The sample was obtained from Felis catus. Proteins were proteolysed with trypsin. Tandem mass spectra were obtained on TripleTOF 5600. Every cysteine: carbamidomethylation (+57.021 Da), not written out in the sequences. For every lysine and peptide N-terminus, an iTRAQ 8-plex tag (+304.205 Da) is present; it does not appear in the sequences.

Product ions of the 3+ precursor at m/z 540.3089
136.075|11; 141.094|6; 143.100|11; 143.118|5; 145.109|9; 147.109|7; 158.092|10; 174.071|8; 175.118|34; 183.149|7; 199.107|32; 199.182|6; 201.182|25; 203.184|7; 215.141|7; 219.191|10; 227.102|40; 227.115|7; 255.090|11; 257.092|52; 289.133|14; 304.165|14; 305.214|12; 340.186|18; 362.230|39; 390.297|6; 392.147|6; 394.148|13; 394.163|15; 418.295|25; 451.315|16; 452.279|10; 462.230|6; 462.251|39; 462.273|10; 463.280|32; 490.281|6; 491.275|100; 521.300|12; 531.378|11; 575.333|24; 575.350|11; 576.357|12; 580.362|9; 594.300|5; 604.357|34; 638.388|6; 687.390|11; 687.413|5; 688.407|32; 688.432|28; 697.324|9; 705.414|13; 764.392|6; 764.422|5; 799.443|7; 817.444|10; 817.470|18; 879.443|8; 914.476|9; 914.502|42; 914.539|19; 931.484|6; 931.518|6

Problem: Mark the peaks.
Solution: y1 +R (175.118); y4 +GVM (462.251); y5 +L (575.333); y6 +L (688.407); y7 +E (817.470); y8 +P (914.502); b1 +G (362.230); b2 +E (491.275); b3 +I (604.357); b4 +T (705.414); b6 +PE (931.518); y1-NH3 (158.092); y2-NH3 (289.133); y7-H2O (799.443); b4-H2O (687.390); a2 (463.280); a3 (576.357); TP internal (199.107); PE internal (227.102); PEL internal (340.186); whole tag (305.214)

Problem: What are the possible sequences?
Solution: GEITPELLGVMR [almost certain]

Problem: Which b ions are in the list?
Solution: b1, b2, b3, b4 and b6.

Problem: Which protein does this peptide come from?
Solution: G protein subunit alpha z (GNAZ, A0ABI8ABS3), residues 118 to 129.